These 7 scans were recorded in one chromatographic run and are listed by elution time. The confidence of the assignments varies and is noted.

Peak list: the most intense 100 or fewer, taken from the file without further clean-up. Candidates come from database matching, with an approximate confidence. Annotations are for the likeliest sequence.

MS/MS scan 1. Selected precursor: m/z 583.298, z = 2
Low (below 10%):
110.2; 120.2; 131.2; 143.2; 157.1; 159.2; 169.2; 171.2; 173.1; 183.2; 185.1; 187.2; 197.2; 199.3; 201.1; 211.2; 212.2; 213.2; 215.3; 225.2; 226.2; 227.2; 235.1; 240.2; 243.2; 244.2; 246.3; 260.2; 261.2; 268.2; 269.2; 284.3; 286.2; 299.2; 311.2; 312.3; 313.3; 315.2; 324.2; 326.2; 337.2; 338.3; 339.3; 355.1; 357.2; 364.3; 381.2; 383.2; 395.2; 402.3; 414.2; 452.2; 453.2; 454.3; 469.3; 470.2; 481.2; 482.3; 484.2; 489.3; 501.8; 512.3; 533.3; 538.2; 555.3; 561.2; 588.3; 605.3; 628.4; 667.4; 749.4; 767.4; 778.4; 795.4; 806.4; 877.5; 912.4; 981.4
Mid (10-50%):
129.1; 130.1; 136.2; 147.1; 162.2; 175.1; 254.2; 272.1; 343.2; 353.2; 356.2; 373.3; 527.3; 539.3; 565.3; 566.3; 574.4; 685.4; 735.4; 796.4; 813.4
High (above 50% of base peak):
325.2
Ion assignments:
129.1: y1-H2O
136.2: Imm-Y
147.1: y1
162.2: a1
246.3: y2
325.2: a2 or y3-H2O
343.2: y3
353.2: b2
453.2: a3
481.2: b3
527.3: y5
538.2: b4
574.4: precursor-H2O 2+
628.4: y6
667.4: y7-H2O
685.4: y7
795.4: y8-H2O
796.4: y8-NH3
806.4: b7-NH3
813.4: y8
Match: [Delta:H(2)C(2)]-YYQGTPSPVK
Confidence: 0.85
Monoisotopic mass: 1164.5815 Da
Order not shown by the fragments: Y1-Y2, P6-S7

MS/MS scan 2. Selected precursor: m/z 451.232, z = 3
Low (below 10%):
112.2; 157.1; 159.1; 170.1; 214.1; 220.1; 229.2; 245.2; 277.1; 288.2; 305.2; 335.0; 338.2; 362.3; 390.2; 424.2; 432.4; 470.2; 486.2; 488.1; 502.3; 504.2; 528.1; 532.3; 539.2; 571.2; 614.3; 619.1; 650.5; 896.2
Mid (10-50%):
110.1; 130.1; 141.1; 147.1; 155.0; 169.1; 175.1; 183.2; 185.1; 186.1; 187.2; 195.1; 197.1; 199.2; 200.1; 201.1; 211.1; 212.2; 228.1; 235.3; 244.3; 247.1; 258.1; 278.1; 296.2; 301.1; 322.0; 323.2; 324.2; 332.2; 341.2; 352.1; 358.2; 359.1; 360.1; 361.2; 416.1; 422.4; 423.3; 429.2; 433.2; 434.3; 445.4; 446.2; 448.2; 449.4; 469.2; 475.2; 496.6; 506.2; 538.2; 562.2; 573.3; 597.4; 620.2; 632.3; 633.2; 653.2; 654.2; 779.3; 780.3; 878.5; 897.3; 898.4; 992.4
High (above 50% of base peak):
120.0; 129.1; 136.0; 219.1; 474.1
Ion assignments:
110.1: Imm-H
120.0: Imm-F
129.1: y1-H2O
136.0: Imm-Y
147.1: y1
169.1: a2
197.1: b2
258.1: y2-NH3
332.2: y3
360.1: b3
361.2: b6 2+
390.2: y6 2+
469.2: y4
470.2: y4 13C
474.1: b4
475.2: b4 13C
573.3: b5
632.3: y5
633.2: y5 13C
779.3: y6
780.3: y6 13C
878.5: y7
Match: [Delta:H(2)C(2)]-LGYNVFYHGQK
Confidence: 0.90
Monoisotopic mass: 1350.6721 Da
Order not shown by the fragments: L1-G2, G9-Q10

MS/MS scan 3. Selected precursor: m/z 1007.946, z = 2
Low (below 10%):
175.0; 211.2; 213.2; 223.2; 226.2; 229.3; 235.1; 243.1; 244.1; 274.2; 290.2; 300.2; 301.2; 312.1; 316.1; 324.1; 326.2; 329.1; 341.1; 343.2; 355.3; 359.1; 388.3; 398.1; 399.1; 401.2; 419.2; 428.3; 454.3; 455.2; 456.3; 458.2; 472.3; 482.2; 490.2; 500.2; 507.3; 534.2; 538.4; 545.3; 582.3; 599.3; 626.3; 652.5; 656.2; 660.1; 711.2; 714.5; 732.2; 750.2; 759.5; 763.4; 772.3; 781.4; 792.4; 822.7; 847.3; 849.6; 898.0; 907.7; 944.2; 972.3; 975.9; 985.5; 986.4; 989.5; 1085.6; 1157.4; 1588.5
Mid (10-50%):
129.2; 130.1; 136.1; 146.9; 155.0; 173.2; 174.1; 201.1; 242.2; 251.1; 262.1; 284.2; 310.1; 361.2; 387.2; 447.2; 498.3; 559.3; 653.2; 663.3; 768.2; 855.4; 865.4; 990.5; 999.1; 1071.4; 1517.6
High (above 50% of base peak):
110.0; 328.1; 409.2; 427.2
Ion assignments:
129.2: y1-H2O
136.1: Imm-Y
146.9: y1
244.1: y2-H2O
262.1: y2
300.2: a2
310.1: b2-H2O
328.1: b2
343.2: y3-H2O
361.2: y3
399.1: a3
409.2: b3-H2O
427.2: b3
428.3: b3 13C
472.3: y4-H2O
490.2: y4
498.3: b4
653.2: y5
759.5: y12 2+
768.2: y6
781.4: b6
855.4: y7
999.1: precursor-H2O 2+
1071.4: y9
1517.6: y12
Match: HW[Trp->Kynurenin]VAPWYSESDYEVDK
Confidence: 0.90
Monoisotopic mass: 2013.8745 Da
Order not shown by the fragments: H1-W2, P5-W6, S8-E9

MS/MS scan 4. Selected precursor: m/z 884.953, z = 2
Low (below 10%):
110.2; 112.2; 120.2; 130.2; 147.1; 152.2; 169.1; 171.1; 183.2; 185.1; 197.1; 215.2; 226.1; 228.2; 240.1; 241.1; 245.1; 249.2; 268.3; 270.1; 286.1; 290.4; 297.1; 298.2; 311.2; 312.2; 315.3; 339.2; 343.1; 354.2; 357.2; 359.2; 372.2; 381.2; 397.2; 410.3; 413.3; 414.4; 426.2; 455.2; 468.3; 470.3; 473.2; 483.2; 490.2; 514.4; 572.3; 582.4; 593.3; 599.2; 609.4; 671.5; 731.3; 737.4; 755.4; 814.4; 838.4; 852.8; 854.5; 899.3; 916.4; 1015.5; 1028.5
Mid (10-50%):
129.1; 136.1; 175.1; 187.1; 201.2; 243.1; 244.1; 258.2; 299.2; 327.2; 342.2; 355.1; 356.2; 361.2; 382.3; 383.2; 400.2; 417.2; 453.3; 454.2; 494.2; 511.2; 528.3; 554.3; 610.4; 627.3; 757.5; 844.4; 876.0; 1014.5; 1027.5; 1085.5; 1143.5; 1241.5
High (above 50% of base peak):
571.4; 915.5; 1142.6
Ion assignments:
175.1: y1
258.2: a3
286.1: b3
361.2: y3
372.2: a4
383.2: b4-NH3
400.2: b4
511.2: b5-NH3
528.3: b5
554.3: y5-NH3
571.4: y5
572.3: y5 13C
599.2: a6
609.4: b6-H2O
610.4: b6-NH3
627.3: b6
737.4: b8-H2O
755.4: b8
757.5: y6
844.4: y7
854.5: b9
876.0: precursor-H2O 2+
915.5: y8
916.4: y8 13C
1014.5: y9
1015.5: y9 13C
1085.5: y10
1142.6: y11
1143.5: y11 13C
1241.5: y12
Match: N[Deamidated]GINQVGAVASWPIADR
Confidence: 0.95
Monoisotopic mass: 1767.8904 Da
Order not shown by the fragments: N1-I3, P13-I14, A15-D16

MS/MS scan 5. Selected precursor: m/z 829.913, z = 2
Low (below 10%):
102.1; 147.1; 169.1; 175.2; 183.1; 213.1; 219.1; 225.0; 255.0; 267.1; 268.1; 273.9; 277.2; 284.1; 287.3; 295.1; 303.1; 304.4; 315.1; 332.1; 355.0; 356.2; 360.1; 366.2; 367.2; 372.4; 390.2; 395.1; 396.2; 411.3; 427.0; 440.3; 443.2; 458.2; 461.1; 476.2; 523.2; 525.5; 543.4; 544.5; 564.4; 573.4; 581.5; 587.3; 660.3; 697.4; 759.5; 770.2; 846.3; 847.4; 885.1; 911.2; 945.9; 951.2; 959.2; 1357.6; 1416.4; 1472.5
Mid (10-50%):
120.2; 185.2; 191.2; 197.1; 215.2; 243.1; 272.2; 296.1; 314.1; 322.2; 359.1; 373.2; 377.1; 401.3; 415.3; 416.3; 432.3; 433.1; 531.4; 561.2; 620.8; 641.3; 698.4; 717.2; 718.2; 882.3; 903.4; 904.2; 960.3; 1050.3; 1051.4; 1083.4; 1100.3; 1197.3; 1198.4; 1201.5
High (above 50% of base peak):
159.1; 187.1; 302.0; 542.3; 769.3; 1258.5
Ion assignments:
120.2: Imm-F
159.1: a2
169.1: b2-H2O
187.1: b2
273.9: a3
284.1: b3-H2O
302.0: b3
322.2: y2
373.2: a4
401.3: b4
440.3: b5-H2O
458.2: b5
542.3: y4
543.4: y4 13C
620.8: y11-H2O 2+
641.3: y5
698.4: y6
769.3: y7
770.2: y7 13C
882.3: y8
1083.4: y9-NH3
1100.3: y9
1201.5: y10
1258.5: y11
1357.6: y12
1472.5: y13
Match: SVDVGTW[Dioxidation]IAGVGYRF
Confidence: 0.90
Monoisotopic mass: 1657.8100 Da
Order not shown by the fragments: S1-V2, G12-Y13, R14-F15

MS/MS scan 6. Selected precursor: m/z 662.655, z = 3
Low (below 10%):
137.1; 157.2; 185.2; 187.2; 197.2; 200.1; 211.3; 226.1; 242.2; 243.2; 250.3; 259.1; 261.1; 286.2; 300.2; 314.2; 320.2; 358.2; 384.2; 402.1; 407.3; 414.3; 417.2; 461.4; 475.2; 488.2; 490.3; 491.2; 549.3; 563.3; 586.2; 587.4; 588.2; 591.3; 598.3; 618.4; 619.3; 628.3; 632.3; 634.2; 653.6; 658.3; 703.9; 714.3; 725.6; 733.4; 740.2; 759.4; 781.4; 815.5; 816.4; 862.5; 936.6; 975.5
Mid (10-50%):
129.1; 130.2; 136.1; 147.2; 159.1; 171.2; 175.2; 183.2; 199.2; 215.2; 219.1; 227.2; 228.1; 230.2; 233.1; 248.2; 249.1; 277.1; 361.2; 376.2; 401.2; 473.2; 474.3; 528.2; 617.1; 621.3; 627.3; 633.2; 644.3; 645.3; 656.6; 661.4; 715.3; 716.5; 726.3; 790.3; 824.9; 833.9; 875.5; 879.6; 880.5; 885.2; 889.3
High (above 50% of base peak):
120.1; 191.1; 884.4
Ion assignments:
120.1: Imm-F
129.1: y1-H2O
147.2: y1
191.1: a2
219.1: b2
230.2: y2-H2O
248.2: y2
320.2: b3
361.2: y3
407.3: b4
490.3: y4
790.3: y12 2+
833.9: y13 2+
862.5: y7-NH3
879.6: y7
884.4: y14 2+
Match: AFTSEEFTH[Carbamidomethyl]FLEELTK
Confidence: 0.60
Other possibilities: AFTSEE[Carbamidomethyl]FTHFLEELTK [0.10]; AFTSE[Carbamidomethyl]EFTHFLEELTK [0.05]
Positional isomers that this scan does not fully resolve.

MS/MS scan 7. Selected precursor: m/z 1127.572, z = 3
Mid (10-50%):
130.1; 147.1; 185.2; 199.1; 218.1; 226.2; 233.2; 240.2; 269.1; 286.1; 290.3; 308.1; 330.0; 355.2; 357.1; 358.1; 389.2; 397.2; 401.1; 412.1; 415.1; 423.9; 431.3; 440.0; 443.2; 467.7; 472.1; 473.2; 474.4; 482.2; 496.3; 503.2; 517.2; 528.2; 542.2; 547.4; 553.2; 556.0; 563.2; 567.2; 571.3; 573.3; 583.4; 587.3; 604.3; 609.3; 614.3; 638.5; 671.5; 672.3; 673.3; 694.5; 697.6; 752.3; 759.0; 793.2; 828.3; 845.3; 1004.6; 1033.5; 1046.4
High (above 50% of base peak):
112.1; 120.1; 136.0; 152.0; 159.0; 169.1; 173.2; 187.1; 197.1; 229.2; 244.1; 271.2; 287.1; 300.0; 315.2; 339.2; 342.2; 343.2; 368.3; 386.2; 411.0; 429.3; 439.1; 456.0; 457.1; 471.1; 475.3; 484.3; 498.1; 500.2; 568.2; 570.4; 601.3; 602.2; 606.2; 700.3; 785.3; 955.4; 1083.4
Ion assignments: nothing assigned
Match: unidentified

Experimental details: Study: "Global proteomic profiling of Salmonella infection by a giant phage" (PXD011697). The sample is from Salmonella phage SPN3US. The sample: material: cells; medium: M9CA medium with glucose. Protein digestion was performed with trypsin. Instrument: Orbitrap Fusion Lumos. The fragment scans are low resolution (about ±0.5 m/z).